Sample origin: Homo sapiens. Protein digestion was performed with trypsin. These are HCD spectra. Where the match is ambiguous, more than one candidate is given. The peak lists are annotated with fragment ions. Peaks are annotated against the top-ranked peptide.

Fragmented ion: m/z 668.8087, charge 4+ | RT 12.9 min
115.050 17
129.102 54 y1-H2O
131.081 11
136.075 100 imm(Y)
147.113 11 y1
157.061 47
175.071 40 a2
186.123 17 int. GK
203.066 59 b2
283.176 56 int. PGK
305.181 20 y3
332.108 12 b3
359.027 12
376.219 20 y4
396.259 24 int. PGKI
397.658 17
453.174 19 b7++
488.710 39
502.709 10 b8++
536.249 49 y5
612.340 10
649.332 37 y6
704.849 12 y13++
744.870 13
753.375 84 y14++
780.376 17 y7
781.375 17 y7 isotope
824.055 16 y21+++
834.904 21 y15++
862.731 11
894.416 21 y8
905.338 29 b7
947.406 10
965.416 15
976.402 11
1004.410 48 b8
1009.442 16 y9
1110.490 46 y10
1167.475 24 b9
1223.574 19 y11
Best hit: SDEEC[Carbamidomethyl]RQVYPGKITDNMLC[Carbamidomethyl]AGTK
Confidence: very high
Also possible: -
Elemental formula: C109H178N32O40S3 | Monoisotopic mass: 2671.2040 Da | Precursor error: +0.6 ppm | Share of listed intensity explained: 81% | Cleavages seen: 16 of 22 | Source protein: Kallikrein-13 (KLK13, Q9UKR3) | Taxon: Homo sapiens | Order not fixed by the main ion series: S1-D2, E4-Q7, G11-K12, G21-T22